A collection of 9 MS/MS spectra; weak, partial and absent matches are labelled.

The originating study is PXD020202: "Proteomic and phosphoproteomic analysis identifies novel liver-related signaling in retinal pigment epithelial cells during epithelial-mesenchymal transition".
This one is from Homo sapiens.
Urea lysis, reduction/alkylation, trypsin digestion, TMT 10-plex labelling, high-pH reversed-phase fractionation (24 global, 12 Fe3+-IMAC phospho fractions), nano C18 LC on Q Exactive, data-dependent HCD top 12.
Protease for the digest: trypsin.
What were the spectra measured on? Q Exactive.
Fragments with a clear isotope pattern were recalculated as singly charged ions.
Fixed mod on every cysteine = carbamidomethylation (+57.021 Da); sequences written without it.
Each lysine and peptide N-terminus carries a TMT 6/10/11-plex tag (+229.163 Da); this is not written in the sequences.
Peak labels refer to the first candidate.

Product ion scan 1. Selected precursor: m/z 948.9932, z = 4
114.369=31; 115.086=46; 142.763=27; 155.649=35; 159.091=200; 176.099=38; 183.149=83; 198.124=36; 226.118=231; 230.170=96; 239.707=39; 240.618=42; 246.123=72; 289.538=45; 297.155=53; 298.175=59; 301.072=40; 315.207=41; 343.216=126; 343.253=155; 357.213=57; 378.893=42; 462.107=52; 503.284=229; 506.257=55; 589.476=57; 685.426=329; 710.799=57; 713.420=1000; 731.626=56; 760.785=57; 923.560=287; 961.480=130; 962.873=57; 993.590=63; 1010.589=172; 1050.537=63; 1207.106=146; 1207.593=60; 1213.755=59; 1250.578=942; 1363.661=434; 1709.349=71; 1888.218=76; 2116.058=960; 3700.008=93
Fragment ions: y10 1250.578, y11 +L 1363.661, y17 2+ 961.480, y19 +PP 2116.058, b1 +L 343.253, b2 +C 503.284, b4 +PI 713.420, b6 +PI 923.560, b7 +S 1010.589, a4 685.426, int PQ-CO 198.124, int PQ 226.118, int APQ 297.155, int PIS 298.175, Imm-W 159.091, tag ion 230.170
Candidate peptides:
1) LCPIPISWNAPQAPPGPGPHLLPSNECVELFR | 90%
Modified residues: only the fixed ones
Protein: Interferon regulatory factor 9 (IRF9, Q00978)
Neutral mass: 3791.944 Da

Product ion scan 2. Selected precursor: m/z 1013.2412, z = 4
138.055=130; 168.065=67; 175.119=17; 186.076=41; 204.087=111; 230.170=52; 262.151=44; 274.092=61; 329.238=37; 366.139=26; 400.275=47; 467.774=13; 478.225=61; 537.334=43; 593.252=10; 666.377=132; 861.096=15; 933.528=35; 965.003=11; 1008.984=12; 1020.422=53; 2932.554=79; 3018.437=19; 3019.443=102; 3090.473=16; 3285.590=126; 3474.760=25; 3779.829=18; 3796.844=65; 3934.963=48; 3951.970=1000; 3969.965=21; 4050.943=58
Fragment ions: y1 +R 175.119, y2 +S 262.151, y4 +SE 478.225, y5 +D 593.252, b1 +V 329.238, b2 +A 400.275, b3 +H 537.334, b4 +E 666.377, b7 +PVA 933.528, b21 2932.554, y10-H3PO4 1020.422, y24-H3PO4 3019.443, y25-H3PO4 3090.473, b27-H3PO4 3474.760, prec-NH3 4+ 1008.984, tag ion 230.170
Candidate peptides:
1) VAHEPVAPPEDKESESEAKVDGETAS[+79.9663]DSESR | 50%
2) VAHEPVAPPEDKESESEAKVDGET[+79.9663]ASDSESR | 40%
The site of the modification is ambiguous.
Protein: Phosphatidate cytidylyltransferase 2 (CDS2, O95674)
Neutral mass: 4048.936 Da

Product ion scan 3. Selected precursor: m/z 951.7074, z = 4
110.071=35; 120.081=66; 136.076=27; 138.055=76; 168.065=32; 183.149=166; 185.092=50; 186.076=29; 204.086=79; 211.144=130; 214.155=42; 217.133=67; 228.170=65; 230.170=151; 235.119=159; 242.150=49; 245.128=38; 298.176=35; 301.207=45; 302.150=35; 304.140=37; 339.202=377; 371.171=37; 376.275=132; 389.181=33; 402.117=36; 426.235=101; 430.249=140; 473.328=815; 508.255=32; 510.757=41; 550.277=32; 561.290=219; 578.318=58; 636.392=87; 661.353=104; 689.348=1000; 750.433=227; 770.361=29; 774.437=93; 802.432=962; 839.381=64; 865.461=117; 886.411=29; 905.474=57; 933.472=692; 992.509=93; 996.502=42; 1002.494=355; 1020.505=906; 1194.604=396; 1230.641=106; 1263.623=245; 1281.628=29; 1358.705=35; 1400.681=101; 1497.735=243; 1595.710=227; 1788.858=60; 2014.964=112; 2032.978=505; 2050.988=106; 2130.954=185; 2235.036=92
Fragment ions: y1 +K 376.275, y2 +P 473.328, y3 +Y 636.392, y4 +N 750.433, y5 +D 865.461, y6 +M 996.502, y8 +PT 1194.604, y11 +PHS[+79.9663] 1595.710, y16 2130.954, b1 +A 301.207, b2 +E 430.249, b3 +M 561.290, b4 +Q 689.348, b5 +L 802.432, b6 +M 933.472, b7 +S 1020.505, b9 +PL 1230.641, b10 +Q 1358.705, y9-H3PO4 1263.623, y10-H3PO4 1400.681, y11-H3PO4 1497.735, y14-H3PO4 1788.858, y16-H3PO4 2032.978, y18-H3PO4 2235.036, b7-H2O 1002.494, a4 661.353, a5 774.437, a6 905.474, a7 992.509, int PL-CO 183.149, int SP 185.092, int PL 211.144, int QL-CO 214.155, int PF-CO 217.133, int PH 235.119, int QL 242.150, int PF 245.128, int SPL 298.176, int PFG 302.150, int PLQ 339.202, int PFGS 389.181, int PHS[+79.9663] 402.117, int SPLQ 426.235, Imm-H 110.071, Imm-F 120.081, Imm-Y 136.076, tag ion 230.170
Candidate peptides:
1) AEMQLMSPLQISDPFGSFPHS[+79.9663]PTMDNYPK | 99%
Modified residues: phosphorylation on S21
Protein: Early growth response protein 1 (EGR1, P18146)
Neutral mass: 3802.800 Da

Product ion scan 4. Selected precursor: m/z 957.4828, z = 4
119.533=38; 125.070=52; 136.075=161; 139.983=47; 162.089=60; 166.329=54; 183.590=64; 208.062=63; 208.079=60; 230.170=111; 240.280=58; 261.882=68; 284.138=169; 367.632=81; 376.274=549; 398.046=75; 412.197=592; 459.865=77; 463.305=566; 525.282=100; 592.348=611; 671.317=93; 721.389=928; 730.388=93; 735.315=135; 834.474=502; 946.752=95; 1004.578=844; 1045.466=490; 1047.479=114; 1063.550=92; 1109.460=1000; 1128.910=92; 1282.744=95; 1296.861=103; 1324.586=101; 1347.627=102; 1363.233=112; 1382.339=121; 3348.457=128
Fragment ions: y1 +K 376.274, y2 +S 463.305, y3 +E 592.348, y4 +E 721.389, y5 +I 834.474, y7 +GI 1004.578, b4 735.315, b8 1109.460, b4-CH4SO 671.317, int PW 284.138, int PWQ 412.197, int PWQL 525.282, Imm-Y 136.075, tag ion 230.170
Candidate peptides:
1) M[+15.9949]NEDTGTDYITPWQLSQVVDGGGIGIIEESK | 90%
Modified residues: oxidation on M1
Protein: Prostaglandin reductase 2 (PTGR2, Q8N8N7)
Neutral mass: 3825.902 Da

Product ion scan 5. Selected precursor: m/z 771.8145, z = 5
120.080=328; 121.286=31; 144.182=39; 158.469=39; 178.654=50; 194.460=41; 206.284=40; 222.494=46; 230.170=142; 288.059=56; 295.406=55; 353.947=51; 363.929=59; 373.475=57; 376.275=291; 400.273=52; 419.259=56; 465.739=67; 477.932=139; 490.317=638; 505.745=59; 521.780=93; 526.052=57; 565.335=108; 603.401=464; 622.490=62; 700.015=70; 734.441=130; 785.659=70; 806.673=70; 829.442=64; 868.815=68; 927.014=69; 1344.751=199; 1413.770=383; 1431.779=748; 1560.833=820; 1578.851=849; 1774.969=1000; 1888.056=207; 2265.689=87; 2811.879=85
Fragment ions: y1 +K 376.275, y2 +N 490.317, y3 +L 603.401, y4 +M 734.441, b6 2+ 565.335, b8 +TN 1344.751, b9 +S 1431.779, b10 +F 1578.851, b12 +PV 1774.969, b13 +L 1888.056, b9-H2O 1413.770, b10-H2O 1560.833, b11-H2O 2+ 829.442, Imm-F 120.080, tag ion 230.170
Candidate peptides:
1) GKEDLQTNSFPVLLTQGLESNDFEMLNK | 90%
Modified residues: only the fixed ones
Protein: WD repeat-containing protein 43 (WDR43, Q15061)
Neutral mass: 3854.036 Da

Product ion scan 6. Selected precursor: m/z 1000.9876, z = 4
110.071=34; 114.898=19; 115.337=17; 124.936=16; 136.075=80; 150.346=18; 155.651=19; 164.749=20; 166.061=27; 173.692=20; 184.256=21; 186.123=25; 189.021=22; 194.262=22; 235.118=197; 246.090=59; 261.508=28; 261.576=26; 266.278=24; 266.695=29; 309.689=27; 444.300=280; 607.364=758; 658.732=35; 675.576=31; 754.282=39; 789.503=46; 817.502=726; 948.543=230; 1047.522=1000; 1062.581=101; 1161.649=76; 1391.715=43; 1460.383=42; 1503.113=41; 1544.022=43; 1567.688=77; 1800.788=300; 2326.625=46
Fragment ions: y10 1047.522, y17 1800.788, b2 +TL 444.300, b3 +Y 607.364, b5 +PL 817.502, b6 +M 948.543, b7 +N 1062.581, b8 +V 1161.649, b10 +DD 1391.715, a5 789.503, int PH 235.118, int MN 246.090, Imm-H 110.071, Imm-Y 136.075
Candidate peptides:
1) TLYPLMNVDDLYGTLYVPHDGTMDPAGTCTTLAR | 90%
Modified residues: only the fixed ones
Protein: Sarcosine dehydrogenase, mitochondrial (SARDH, Q9UL12)
Neutral mass: 3999.921 Da

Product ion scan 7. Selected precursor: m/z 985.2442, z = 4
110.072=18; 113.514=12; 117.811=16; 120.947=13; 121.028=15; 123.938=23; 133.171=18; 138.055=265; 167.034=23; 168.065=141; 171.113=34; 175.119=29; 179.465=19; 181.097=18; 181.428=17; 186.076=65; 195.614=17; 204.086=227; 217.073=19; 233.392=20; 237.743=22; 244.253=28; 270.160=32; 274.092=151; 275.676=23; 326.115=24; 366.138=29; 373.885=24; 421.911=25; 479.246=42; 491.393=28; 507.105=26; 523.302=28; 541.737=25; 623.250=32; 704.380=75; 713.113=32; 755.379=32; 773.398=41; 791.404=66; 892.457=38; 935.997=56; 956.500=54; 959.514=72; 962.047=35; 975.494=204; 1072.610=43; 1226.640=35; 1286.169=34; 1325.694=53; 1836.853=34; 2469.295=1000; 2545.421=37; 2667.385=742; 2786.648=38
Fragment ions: y1 +R 175.119, y9 959.514, y10 +L 1072.610, y24 2469.295, y26 +PT 2667.385, b6 704.380, b7 +S 791.404, b8 +T 892.457, y24-NH3 2+ 1226.640, y26-NH3 2+ 1325.694, b7-H2O 773.398, b9-H3PO4 975.494, int AV 171.113
Candidate peptides:
1) GGASTTSTT[+79.9663]PTPTPSSTSTSRPVPTAQLSPTEISAVR | 55%
2) GGASTTSTTPT[+79.9663]PTPSSTSTSRPVPTAQLSPTEISAVR | 15%
3) GGASTTSTTPTPT[+79.9663]PSSTSTSRPVPTAQLSPTEISAVR | 10%
4) something else | 20%
The site of the modification is ambiguous.
Neutral mass: 3936.948 Da

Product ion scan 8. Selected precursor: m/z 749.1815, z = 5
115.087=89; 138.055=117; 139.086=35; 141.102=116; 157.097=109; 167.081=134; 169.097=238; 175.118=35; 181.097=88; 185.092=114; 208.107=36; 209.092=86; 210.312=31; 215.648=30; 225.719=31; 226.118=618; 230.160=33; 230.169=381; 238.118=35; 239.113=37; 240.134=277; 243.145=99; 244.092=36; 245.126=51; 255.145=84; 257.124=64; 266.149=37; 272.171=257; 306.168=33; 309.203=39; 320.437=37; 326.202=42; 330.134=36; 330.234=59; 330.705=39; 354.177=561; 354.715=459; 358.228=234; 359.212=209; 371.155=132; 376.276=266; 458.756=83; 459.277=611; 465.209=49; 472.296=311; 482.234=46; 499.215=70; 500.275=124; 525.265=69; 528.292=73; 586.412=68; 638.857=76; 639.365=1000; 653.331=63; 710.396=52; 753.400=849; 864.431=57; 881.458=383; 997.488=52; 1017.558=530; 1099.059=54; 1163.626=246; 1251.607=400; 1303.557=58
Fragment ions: y1 +R 175.118, y2 +P 272.171, y4 +QQ 528.292, y6 +PQ 753.400, y7 +Q 881.458, y11 1251.607, b1 +Q 358.228, b2 +T 459.277, y2-NH3 255.145, y7-NH3 864.431, y9-H2O 2+ 525.265, b4-H3PO4 639.365, b9-H3PO4 1163.626, a1 330.234, int PA-CO 141.102, int PS-CO 157.097, int PS-H2O 167.081, int PA 169.097, int PS 185.092, int PQ 226.118, int PAA 240.134, int DQ 244.092, int QQ 257.124, int PQQ 354.177, int PSAD 371.155, int QPQQ 482.234, int PSADQ 499.215, tag ion 230.169
Candidate peptides:
1) QTPT[+79.9663]PPTTQLPQQVQPSLPAAPSADQPQQQPR | 80%
2) something else | 20%
Neutral mass: 3740.871 Da

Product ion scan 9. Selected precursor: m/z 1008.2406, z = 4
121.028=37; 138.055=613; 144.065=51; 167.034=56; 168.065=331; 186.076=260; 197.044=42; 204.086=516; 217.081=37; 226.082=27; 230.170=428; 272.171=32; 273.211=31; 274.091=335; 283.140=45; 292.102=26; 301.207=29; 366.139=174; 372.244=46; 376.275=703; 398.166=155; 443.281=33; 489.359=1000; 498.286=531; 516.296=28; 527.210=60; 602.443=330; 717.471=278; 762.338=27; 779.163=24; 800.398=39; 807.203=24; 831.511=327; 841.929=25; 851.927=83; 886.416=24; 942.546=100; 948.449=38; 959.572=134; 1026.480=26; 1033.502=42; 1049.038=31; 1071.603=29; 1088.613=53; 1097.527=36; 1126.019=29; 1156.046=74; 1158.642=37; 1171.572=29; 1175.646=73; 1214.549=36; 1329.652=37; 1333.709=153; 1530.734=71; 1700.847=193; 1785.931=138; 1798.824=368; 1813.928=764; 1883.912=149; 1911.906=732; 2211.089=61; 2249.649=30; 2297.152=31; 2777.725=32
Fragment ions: y1 +K 376.275, y2 +L 489.359, y3 +I 602.443, y4 +D 717.471, y5 +N 831.511, y6 +Q 959.572, y7 +E 1088.613, y8 +S 1175.646, y10 +GT 1333.709, b1 +A 301.207, b2 +A 372.244, b13 1798.824, b14 +L 1911.906, b16 2+ +PG 1033.502, b17 2+ +Q 1097.527, y6-NH3 942.546, b4-H3PO4 498.286, b6-H2O 762.338, b11-H3PO4 1214.549, b13-H3PO4 1700.847, b14-H3PO4 1813.928, b18-H3PO4 2211.089, a1 273.211, a14 1883.912, int ES 217.081, int PGQ 283.140, int PGQD 398.166, int PGQDE 527.210, tag ion 230.170
Candidate peptides:
1) AAGS[+79.9663]PSSSDQDEKLPGQDESTAGTSEQNDILK | 65%
2) AAGSPS[+79.9663]SSDQDEKLPGQDESTAGTSEQNDILK | 20%
3) AAGSPSS[+79.9663]SDQDEKLPGQDESTAGTSEQNDILK | 5%
The site of the modification is ambiguous.
Protein: Protein PRRC2C (PRRC2C, Q9Y520)
Neutral mass: 4028.933 Da